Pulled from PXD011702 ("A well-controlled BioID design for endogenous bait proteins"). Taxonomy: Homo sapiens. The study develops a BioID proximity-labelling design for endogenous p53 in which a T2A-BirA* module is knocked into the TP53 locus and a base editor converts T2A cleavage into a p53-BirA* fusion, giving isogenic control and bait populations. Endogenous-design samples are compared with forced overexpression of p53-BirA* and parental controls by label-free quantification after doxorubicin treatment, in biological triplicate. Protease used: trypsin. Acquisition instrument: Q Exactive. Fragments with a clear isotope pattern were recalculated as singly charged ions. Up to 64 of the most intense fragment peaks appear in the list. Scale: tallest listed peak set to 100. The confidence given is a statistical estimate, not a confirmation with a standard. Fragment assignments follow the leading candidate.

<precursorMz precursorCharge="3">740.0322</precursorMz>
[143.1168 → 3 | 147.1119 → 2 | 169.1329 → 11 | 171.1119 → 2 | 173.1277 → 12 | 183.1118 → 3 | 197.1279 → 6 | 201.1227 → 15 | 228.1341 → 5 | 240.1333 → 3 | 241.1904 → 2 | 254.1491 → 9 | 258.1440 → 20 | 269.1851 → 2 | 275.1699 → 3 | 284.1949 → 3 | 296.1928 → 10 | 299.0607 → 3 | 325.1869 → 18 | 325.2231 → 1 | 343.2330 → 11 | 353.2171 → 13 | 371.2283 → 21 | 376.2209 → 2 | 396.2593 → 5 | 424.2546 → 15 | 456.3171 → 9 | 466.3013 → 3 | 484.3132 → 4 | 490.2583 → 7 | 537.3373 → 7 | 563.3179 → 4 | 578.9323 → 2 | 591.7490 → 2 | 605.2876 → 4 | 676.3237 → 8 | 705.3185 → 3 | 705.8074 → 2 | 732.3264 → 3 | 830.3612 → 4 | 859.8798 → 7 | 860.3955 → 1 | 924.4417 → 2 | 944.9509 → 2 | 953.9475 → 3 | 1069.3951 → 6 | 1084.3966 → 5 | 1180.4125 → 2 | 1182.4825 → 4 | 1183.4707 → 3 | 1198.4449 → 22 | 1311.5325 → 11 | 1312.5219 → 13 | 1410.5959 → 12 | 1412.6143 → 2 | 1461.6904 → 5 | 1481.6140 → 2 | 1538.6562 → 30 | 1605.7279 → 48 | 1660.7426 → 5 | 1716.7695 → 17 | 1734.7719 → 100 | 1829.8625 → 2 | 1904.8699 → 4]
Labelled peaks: 147.1119 is y1 +K | 275.1699 is y3 +GA | 376.2209 is y4 +T | 490.2583 is y5 +N | 605.2876 is y6 +D | 676.3237 is y7 +A | 1084.3966 is y8 +C(+305.07) | 1198.4449 is y9 +N | 1311.5325 is y10 +I | 1410.5959 is y11 +V | 705.8074 is y11(2+) | 1481.6140 is y12 +A | 1538.6562 is y13 +G | 1734.7719 is y15 +PV | 924.4417 is y16(2+) +L | 1904.8699 is y17 +G | 201.1227 is b2 +IS | 371.2283 is b4 +LG | 484.3132 is b5 +L | 258.1440 is y3-NH3 | 1180.4125 is y9-H2O | 732.3264 is y12-H2O(2+) | 1716.7695 is y15-H2O | 1829.8625 is y16-H2O | 183.1118 is b2-H2O | 296.1928 is b3-H2O | 353.2171 is b4-H2O | 466.3013 is b5-H2O | 173.1277 is a2 | 343.2330 is a4 | 456.3171 is a5 | 143.1168 is LG-CO internal | 169.1329 is PV-CO internal | 171.1119 is LG internal | 197.1279 is PV internal | 228.1341 is IN internal | 254.1491 is PVG internal | 284.1949 is LGL internal | 325.1869 is PVGA internal | 424.2546 is PVGAV internal | 537.3373 is PVGAVI internal
Match: ISLGLPVGAVINC(+305.07)ADNTGAK 90%
PTMs: glutathionylation on C13; Formula: C92H156N26O33S2; Precursor mass error: -1.0 ppm; Explained intensity: 77%; Bond coverage: 16 of 19; From protein: Large ribosomal subunit protein uL14 (RPL23, P62829); Protein positions: 16-35; Species: Homo sapiens; Precursor neutral mass: 2217.075 Da